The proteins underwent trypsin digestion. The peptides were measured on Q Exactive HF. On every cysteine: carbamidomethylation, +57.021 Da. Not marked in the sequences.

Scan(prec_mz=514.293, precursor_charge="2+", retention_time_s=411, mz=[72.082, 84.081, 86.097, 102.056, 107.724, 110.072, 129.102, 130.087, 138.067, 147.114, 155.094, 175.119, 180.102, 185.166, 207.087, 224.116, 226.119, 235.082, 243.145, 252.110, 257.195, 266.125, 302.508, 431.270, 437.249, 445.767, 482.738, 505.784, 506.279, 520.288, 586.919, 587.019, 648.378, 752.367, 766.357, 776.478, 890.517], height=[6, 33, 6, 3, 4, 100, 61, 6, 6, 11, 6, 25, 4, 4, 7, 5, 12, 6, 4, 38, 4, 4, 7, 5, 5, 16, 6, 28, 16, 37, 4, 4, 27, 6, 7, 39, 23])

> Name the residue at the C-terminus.
Arginine, R.

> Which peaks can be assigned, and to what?
110.072 Imm-H, 776.478 y6, 252.110 b2, 520.288 y4, 84.081 Imm-K-NH3, 505.784 precursor-NH3^2, 648.378 y5, 175.119 y1, 890.517 y7, 445.767 y7^2, 235.082 b2-NH3, 437.249 y7-NH3^2, 224.116 a2, 243.145 internal-NK

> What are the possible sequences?
HNKKPTFR 0.99

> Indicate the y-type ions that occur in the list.
y1, y4, y5, y6 and y7.

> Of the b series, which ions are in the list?
b2.